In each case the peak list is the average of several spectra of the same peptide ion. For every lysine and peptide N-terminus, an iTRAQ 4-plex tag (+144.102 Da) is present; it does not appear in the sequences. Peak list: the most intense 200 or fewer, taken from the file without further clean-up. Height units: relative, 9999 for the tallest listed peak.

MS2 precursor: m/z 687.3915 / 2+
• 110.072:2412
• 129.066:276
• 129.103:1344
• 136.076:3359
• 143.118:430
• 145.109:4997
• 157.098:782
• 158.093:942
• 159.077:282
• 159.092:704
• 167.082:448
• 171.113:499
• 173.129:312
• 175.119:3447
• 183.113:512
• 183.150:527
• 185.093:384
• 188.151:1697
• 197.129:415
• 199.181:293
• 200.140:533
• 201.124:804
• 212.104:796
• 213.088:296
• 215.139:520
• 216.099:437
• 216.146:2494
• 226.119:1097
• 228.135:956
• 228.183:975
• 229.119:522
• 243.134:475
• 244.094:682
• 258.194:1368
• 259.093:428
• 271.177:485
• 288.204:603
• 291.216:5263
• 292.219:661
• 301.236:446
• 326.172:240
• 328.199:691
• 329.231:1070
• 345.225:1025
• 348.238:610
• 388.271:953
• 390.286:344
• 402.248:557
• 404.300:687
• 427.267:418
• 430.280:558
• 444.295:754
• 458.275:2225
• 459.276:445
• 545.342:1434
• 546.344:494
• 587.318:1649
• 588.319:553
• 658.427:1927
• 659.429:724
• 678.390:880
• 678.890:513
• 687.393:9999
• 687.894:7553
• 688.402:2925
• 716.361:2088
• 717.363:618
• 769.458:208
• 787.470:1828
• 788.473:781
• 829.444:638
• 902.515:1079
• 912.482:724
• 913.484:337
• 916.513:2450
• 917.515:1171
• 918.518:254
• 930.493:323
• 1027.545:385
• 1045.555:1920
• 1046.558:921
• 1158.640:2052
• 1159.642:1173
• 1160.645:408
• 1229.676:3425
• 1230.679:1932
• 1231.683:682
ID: ALEEEITVGLR [near certain, 99%]
PTMs: only the fixed ones; Matched intensity: 70%; Backbone bonds with an ion: 10 of 10; Source protein: V-type proton ATPase catalytic subunit A (vapA, Q76NM6); Protein's organism: Plasmodium falciparum; Order taken from the database: none
Peak assignments: y(1) +R 175.12 | y(2) +L 288.20 | y(3) +G 345.23 | y(4) +V 444.30 | y(5) +T 545.34 | y(6) +I 658.43 | y(7) +E 787.47 | y(8) +E 916.51 | y(9) +E 1045.56 | y(10) +L 1158.64 | b(1) +A 216.15 | b(2) +L 329.23 | b(3) +E 458.28 | b(4) +E 587.32 | b(5) +E 716.36 | b(6) +I 829.44 | b(7) +T 930.49 | y(1)-NH3 158.09 | y(2)-NH3 271.18 | y(3)-NH3 328.20 | y(4)-NH3 427.27 | y(7)-H2O 769.46 | y(9)-H2O 1027.55 | b(7)-H2O 912.48 | a(1) 188.15 | a(2) 301.24 | a(3) 430.28 | prec-H2O^2 678.39 | prec^2 687.39 | internal-VG-CO 129.10 | internal-GL-CO 143.12 | internal-VG 157.10 | internal-GL 171.11 | internal-TV-CO 173.13 | internal-TV-H2O 183.11 | internal-IT-H2O 197.13 | internal-TV 201.12 | internal-IT 215.14 | internal-LE 243.13 | internal-EE 259.09 | tag ion 145.11 | b(3) iso1 459.28 | y(5) iso1 546.34 | b(4) iso1 588.32 | y(6) iso1 659.43 | prec-H2O^2 iso1 678.89 | prec^2 iso1 687.89 | prec^2 iso2 688.40 | b(5) iso1 717.36 | y(7) iso1 788.47 | b(7)-H2O iso1 913.48 | y(8) iso1 917.52 | y(8) iso2 918.52 | y(9) iso1 1046.56 | y(10) iso1 1159.64 | y(10) iso2 1160.65

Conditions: Taxonomy: Plasmodium falciparum. The data were collected using HCD fragmentation.